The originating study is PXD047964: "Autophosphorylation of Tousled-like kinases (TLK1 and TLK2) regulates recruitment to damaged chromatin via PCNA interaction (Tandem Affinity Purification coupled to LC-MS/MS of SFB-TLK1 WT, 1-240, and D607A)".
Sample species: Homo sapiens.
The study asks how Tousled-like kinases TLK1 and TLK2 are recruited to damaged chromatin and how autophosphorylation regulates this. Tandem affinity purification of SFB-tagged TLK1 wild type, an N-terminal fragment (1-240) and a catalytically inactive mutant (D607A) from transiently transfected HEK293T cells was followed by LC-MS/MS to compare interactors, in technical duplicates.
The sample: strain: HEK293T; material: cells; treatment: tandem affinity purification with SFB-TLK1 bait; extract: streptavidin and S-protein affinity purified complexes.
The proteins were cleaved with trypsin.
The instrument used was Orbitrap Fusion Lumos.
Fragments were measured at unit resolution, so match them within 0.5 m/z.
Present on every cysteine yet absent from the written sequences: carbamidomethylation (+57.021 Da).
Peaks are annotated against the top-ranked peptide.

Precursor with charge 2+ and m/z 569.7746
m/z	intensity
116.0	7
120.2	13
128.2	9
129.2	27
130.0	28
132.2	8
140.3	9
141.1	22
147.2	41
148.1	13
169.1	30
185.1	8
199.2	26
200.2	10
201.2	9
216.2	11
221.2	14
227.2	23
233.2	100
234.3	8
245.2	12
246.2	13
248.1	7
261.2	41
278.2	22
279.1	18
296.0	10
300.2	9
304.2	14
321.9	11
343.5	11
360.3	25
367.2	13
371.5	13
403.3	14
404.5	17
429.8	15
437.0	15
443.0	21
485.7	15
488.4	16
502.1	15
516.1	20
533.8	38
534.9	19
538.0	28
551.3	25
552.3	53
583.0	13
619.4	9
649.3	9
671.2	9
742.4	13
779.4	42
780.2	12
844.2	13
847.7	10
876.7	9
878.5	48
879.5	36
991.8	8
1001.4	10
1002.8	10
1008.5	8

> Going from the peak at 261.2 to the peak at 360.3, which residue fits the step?
The gap is 99.1, which matches valine (V), residue mass 99.1.

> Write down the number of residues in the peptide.
9 residues.

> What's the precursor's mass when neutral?
1137.535 Da, where the mass equals 2 times (m/z − 1.00728).

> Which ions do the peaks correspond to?
y1 at 147.2, y2 at 278.2, y5 at 619.4, y6 at 779.4, y7 at 878.5, b2 at 261.2, b3 at 360.3, y1-H2O at 129.2, y4-NH3 at 488.4, a1 at 120.2, a2 at 233.2

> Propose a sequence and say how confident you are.
M(+15.99)IVCNQVMK
Estimated probability: 0.99

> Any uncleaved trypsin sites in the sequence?
No, none.

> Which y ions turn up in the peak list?
y1, y2, y5, y6 and y7.

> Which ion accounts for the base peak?
At m/z 233.2 the ion is a2, which denotes the first 2 residues (MI), charge 1+, minus CO.

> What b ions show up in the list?
b2 and b3.